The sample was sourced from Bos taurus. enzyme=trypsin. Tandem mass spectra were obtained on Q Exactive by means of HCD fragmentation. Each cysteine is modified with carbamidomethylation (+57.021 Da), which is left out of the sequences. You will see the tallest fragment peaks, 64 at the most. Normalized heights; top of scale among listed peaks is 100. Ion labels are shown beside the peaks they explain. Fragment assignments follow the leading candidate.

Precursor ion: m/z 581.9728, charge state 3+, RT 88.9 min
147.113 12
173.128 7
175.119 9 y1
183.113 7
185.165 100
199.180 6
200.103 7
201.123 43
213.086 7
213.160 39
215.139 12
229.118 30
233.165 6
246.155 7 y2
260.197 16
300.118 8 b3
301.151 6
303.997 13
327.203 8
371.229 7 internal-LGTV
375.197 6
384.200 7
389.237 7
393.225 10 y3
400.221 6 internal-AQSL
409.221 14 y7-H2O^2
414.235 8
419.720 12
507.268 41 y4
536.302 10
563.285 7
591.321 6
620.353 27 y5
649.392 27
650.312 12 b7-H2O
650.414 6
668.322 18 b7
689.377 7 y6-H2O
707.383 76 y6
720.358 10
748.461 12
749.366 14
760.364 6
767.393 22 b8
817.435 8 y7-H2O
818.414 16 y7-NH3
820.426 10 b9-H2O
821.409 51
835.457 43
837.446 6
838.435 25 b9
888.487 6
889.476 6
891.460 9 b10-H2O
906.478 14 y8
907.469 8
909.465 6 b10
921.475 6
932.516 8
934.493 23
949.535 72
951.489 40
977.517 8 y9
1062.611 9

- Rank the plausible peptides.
  SPDPLGTVAAQSLNFAR [secure]
Further peaks fit a co-eluting peptide: VLNSVLFELK, 2+, precursor 581.35. Ions: 147.113 y1; 213.160 b2; 260.197 y2; 327.203 b3; 389.237 y3; 414.235 b4; 649.392 y5; 748.461 y6; 949.535 y8